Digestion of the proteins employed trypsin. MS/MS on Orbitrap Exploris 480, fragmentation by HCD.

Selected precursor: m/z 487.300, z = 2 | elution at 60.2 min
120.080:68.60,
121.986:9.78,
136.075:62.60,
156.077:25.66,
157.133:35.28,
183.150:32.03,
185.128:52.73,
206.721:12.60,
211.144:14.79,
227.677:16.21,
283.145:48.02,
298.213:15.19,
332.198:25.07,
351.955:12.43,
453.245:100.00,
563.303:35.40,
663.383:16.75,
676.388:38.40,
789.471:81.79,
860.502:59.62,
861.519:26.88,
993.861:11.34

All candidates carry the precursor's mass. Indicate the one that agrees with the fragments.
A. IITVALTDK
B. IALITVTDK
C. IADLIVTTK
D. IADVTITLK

Best fit: B

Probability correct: 99%
Fragment assignments: 789.471 [y7+]; 860.502 [y8+]; 185.128 [b2+]; 676.388 [y6+]; 563.303 [y5+]; 157.133 [a2+]; 298.213 [b3+]